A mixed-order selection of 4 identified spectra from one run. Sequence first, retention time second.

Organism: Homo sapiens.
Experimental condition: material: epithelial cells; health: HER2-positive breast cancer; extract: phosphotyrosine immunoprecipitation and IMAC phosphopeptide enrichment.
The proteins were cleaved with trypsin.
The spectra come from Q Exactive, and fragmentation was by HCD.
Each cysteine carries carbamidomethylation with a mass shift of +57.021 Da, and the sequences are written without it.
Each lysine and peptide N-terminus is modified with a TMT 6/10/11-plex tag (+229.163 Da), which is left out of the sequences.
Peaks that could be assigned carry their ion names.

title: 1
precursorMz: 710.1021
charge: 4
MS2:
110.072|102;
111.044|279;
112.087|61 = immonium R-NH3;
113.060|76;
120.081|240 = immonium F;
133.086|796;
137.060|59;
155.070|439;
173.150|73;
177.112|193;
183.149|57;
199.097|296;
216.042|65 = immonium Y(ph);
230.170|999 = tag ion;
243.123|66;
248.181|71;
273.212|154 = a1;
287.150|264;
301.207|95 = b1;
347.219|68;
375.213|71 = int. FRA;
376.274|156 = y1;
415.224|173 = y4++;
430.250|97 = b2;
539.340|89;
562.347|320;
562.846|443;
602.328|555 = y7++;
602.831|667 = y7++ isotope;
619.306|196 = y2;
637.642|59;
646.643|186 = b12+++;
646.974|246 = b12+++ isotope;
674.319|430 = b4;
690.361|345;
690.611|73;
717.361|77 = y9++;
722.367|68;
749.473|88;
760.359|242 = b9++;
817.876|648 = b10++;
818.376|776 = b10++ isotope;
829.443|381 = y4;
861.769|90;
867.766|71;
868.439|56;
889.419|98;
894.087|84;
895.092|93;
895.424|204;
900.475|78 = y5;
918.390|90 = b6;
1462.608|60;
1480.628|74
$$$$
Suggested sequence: AEEDEDKEDDFRAPLY(ph)K
Confidence: very strong
Not ruled out: -
tR = 80.9 min

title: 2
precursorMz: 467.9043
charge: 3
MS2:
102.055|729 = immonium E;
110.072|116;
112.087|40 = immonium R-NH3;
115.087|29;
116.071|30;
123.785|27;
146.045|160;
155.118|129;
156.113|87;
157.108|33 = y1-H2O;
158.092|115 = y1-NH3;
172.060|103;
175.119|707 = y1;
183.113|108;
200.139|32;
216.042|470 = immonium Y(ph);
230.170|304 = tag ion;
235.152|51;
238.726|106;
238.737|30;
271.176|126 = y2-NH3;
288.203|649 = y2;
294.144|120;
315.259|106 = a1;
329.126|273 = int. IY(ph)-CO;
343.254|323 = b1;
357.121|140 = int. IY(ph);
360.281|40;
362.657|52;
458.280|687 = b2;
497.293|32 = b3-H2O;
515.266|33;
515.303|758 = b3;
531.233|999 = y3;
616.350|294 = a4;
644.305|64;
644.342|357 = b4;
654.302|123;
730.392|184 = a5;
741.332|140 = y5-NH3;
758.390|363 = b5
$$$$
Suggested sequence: LDGENIY(ph)IR
Confidence: very strong
Not ruled out: -
tR = 48.3 min

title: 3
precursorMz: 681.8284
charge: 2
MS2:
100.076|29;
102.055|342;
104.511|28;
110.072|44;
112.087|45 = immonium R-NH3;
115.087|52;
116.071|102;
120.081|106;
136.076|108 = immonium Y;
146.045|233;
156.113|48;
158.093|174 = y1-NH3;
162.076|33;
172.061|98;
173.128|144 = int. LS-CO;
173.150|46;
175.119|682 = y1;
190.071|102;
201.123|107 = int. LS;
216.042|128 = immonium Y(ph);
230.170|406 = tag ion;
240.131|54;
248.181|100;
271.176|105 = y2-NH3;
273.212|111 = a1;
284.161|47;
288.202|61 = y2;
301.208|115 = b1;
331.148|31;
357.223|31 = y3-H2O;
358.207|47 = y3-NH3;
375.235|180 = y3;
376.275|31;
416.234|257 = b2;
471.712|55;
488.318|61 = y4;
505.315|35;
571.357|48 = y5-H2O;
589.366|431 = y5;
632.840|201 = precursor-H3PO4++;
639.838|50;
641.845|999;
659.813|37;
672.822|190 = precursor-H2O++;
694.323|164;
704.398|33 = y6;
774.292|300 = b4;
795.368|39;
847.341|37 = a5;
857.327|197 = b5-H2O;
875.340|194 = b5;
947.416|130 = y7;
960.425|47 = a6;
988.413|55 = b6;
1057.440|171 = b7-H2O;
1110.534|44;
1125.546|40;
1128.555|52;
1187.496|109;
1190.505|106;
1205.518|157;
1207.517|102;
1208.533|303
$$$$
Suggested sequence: ADY(ph)DTLSLR
Confidence: very strong
Not ruled out: -
tR = 38.2 min

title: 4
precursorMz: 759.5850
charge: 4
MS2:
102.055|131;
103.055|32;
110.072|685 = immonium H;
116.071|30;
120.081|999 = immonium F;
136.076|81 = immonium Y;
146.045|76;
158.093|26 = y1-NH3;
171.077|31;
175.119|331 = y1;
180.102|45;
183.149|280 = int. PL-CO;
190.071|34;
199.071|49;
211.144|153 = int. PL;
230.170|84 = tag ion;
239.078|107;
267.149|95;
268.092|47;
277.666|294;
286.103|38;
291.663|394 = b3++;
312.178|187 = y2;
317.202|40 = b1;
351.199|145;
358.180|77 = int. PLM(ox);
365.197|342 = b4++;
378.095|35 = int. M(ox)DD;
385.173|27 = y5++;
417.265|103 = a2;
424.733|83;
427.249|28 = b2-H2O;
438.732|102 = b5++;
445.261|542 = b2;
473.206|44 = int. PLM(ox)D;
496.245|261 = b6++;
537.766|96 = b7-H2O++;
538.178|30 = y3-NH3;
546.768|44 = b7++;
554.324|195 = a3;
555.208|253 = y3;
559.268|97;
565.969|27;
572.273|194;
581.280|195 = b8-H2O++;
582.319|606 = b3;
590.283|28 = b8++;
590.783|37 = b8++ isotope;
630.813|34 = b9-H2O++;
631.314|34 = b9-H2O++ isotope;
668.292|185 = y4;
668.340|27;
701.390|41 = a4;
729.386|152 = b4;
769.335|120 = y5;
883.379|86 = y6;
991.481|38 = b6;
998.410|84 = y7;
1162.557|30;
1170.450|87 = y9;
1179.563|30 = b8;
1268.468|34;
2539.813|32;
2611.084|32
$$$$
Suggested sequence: SQHFFDTSVPLM(ox)DDGDDNTLY(ph)HR
Confidence: very strong
Not ruled out: -
tR = 46.3 min